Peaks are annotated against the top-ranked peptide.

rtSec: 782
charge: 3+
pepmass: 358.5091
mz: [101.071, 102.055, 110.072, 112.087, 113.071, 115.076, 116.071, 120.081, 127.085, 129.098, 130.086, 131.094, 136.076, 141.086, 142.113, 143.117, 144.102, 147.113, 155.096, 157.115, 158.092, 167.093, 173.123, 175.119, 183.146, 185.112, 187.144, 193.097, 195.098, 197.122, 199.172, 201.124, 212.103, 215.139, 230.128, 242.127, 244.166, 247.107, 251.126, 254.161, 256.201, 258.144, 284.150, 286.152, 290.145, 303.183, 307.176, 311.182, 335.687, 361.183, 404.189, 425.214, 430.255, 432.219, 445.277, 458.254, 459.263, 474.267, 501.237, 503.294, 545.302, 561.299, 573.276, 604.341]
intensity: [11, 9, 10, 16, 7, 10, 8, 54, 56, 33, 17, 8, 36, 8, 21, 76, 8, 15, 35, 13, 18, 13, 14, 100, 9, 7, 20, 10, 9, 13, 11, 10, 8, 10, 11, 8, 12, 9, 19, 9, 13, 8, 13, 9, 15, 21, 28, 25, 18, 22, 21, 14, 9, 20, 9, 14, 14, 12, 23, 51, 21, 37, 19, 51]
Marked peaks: immonium R-17 (112.09), immonium F (120.08), y1-17 (158.09), y1 (175.12), y4(2+) (251.13), y2 (290.15), b2 (311.18), y3 (404.19), a3 (430.26), b3 (458.25), y4 (501.24), b4 (573.28)
Call: [Carbamidomethyl]-RPFDPNDR
Confidence: weak, 45%
Competing matches: RPFD[Carbamidomethyl]PNDR - very weak, 10%

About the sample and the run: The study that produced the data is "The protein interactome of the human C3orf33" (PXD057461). The sample was sourced from Homo sapiens. The sample: strain: U2OS; material: cells; genotype: stable expression of 3xFlag-tagged C3orf33; treatment: anti-Flag affinity purification; medium: DMEM high glucose with 10% FBS; extract: anti-Flag bead eluate (3xFlag peptide competition). Protease for the digest: trypsin. Spectra from Q Exactive.